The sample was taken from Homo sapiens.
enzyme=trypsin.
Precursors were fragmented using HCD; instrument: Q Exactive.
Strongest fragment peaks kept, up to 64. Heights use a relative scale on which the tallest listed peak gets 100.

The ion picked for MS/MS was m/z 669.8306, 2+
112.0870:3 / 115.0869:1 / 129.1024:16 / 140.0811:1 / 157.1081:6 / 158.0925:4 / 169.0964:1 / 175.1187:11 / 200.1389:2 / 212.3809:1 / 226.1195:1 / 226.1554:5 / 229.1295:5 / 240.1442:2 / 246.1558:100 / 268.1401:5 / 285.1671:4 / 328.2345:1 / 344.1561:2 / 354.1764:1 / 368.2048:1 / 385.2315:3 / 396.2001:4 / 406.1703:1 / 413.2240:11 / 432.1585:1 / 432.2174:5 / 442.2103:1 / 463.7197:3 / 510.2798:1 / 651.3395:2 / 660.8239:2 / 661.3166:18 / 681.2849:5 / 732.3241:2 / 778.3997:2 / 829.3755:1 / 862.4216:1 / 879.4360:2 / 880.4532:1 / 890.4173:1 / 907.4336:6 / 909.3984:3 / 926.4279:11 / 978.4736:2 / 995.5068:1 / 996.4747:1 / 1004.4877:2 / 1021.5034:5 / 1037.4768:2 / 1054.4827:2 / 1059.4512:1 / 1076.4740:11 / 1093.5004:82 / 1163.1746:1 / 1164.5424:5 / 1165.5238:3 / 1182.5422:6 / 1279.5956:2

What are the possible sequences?
RQQPPGNEADAR [near certain]

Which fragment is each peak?
175.1187,y1+
246.1558,y2+
432.2174,y4+
732.3241,y7+
829.3755,y8+
926.4279,y9+
463.7197,y9++
1054.4827,y10+
1182.5422,y11+
285.1671,b2+
413.2240,b3+
510.2798,b4+
778.3997,b7+
907.4336,b8+
978.4736,b9+
1093.5004,b10+
1164.5424,b11+
157.1081,y1-H2O+
158.0925,y1-NH3+
229.1295,y2-NH3+
344.1561,y3-NH3+
909.3984,y9-NH3+
1037.4768,y10-NH3+
1165.5238,y11-NH3+
268.1401,b2-NH3+
396.2001,b3-NH3+
890.4173,b8-NH3+
1076.4740,b10-NH3+
385.2315,a3+
879.4360,a8+
660.8239,precursor-H2O++
661.3166,precursor-NH3++
226.1195,int. QP
354.1764,int. QQP
112.0870,immonium R-NH3

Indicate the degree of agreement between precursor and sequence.
That is an error of +2.3 ppm, since the calculated m/z is 669.8291.